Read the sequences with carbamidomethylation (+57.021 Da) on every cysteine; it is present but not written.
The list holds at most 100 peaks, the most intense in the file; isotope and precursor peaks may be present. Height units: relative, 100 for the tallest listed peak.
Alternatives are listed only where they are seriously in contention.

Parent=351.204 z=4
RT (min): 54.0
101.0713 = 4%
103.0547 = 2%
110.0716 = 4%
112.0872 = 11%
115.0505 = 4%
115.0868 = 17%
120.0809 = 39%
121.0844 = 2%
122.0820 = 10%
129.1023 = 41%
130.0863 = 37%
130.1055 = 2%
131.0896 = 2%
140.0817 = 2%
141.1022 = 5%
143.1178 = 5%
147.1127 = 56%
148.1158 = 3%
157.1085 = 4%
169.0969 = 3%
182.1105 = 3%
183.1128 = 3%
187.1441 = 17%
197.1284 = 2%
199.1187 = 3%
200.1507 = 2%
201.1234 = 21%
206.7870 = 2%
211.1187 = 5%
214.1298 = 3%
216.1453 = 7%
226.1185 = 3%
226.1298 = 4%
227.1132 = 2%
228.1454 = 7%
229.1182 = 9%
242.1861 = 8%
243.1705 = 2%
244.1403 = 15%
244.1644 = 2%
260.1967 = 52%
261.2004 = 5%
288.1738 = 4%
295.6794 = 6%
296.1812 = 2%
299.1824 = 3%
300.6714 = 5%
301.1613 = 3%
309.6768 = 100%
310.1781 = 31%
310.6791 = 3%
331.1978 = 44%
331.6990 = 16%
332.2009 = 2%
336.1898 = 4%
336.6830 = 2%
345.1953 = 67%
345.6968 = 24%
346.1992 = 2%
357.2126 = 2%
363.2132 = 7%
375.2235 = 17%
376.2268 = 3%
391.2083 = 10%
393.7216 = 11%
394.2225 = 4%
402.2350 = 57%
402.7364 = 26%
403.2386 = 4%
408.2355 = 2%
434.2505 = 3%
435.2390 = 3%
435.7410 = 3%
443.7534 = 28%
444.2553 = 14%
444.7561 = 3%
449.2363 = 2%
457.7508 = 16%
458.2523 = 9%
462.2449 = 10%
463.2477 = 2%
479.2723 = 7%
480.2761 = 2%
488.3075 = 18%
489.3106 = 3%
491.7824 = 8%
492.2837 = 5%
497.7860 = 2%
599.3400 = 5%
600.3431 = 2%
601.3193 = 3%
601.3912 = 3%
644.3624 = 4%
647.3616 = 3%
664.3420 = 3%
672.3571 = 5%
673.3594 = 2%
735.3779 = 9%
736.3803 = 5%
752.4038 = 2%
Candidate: RSFARAPQLDLK, 0.99
Modifications: none; Monoisotopic mass: 1400.7888 Da; Share of listed intensity explained: 67%; Backbone bonds with an ion: 10 of 11; Residues the ladder does not order: R1-S2
Explained peaks:
- immonium Q, 101.0713
- immonium R-17, 112.0872
- immonium F, 120.0809
- immonium F iso1, 121.0844
- y1-18, 129.1023
- y1-17, 130.0863
- y1-18 iso1, 130.1055
- y1-17 iso1, 131.0896
- AP-28 internal, 141.1022
- y1, 147.1127
- y1 iso1, 148.1158
- AP internal, 169.0969
- AR-28 internal, 200.1507
- LD-28 internal, 201.1234
- b5^3, 206.7870
- a2, 216.1453
- PQ internal, 226.1185
- b2-18, 226.1298
- b2-17, 227.1132
- AR internal, 228.1454
- LD internal, 229.1182
- y2-18, 242.1861
- y2-17, 243.1705
- b2, 244.1403
- y2, 260.1967
- y2 iso1, 261.2004
- ARA internal, 299.1824
- b5-18^2, 300.6714
- b5-17^2, 301.1613
- b5^2, 309.6768
- b5^2 iso1, 310.1781
- b5^2 iso2, 310.6791
- b6-18^2, 336.1898
- b6-17^2, 336.6830
- b6^2, 345.1953
- b6^2 iso1, 345.6968
- b6^2 iso2, 346.1992
- y6^2, 357.2126
- a3, 363.2132
- y3, 375.2235
- y3 iso1, 376.2268
- b3, 391.2083
- b7^2, 393.7216
- b7^2 iso1, 394.2225
- a4, 434.2505
- b8-17^2, 449.2363
- b8^2, 457.7508
- b8^2 iso1, 458.2523
- b4, 462.2449
- b4 iso1, 463.2477
- y4, 488.3075
- y4 iso1, 489.3106
- y9-17^2, 497.7860
- y5-17, 599.3400
- y5-17 iso1, 600.3431
- b5-17, 601.3193
- b6-17, 672.3571
- b6-17 iso1, 673.3594

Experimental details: The sample originates from Mus musculus. The sample: fraction: SAX fraction pH 11. Protease for the digest: trypsin. Fragmentation | HCD.